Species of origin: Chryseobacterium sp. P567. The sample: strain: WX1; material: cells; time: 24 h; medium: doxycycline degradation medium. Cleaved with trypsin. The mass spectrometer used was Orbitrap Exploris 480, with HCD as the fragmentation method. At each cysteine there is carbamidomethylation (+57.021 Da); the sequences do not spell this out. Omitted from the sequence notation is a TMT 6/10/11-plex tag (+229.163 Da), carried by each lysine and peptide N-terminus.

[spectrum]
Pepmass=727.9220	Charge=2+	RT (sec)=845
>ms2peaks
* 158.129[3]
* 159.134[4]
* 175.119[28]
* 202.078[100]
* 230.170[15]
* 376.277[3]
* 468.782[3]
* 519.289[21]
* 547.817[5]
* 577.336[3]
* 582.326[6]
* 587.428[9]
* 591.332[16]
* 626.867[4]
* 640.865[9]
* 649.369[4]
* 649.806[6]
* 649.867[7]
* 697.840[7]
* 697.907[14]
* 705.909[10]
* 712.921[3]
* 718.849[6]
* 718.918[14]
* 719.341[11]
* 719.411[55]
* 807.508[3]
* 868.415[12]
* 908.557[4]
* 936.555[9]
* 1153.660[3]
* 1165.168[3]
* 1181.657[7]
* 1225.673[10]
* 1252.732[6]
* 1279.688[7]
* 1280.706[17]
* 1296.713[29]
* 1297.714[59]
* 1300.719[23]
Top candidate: KGYEGTSVR (very high, 99%)
Modified residues: only the fixed ones | Formula: C58[13C]8H109N15[15N]2O19 | Error: -0.0 ppm | Explained intensity: 39% | Bonds covered: 6 of 8 | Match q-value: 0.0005 | Neutral mass: 1453.829 Da | Stretches of unproven order: G2-Y3, G5-T6
Peak assignments: 175.119 y1+, 230.170 intact tag, 468.782 b4++, 519.289 y5+, 547.817 b6++, 582.326 b7-H2O++, 587.428 b1+, 591.332 b7++, 640.865 b8++, 718.918 precursor-H2O++, 719.411 precursor-NH3++, 807.508 b3+, 868.415 y8+, 908.557 a4+, 936.555 b4+, 1153.660 a7+, 1181.657 b7+